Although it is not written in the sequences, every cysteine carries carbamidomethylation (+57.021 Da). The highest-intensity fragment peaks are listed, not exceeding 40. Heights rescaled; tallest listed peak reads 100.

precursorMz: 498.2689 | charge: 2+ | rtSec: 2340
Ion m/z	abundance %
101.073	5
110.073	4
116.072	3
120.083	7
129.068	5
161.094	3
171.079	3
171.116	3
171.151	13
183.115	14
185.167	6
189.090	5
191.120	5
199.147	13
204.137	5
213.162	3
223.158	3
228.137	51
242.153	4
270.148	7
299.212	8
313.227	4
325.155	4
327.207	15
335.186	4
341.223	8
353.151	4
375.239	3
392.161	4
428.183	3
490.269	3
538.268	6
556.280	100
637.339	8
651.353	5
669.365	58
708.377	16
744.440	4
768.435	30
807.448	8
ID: STVAFDTVR
P(correct): 0.90
PTMs: none | Elemental formula: C43H70N12O15 | Monoisotopic mass: 994.5084 Da | Mass error: +14.9 ppm | Cleavages seen: 5 of 8 | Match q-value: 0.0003
Fragment assignments:
375.239 → y3 +TVR
490.269 → y4 +D
637.339 → y5 +F
708.377 → y6 +A
807.448 → y7 +V
189.090 → b2 +ST
171.079 → b2-H2O
270.148 → b3-H2O
161.094 → a2
120.083 → Imm-F

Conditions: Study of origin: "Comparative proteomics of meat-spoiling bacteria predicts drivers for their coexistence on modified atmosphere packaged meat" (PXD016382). Recorded for this sample: material: bacterial cells; medium: meat simulation medium; time: exponential growth phase. Enzymatic digestion was performed using trypsin. The measurements used Q Exactive HF-X as the mass spectrometer and HCD for fragmentation.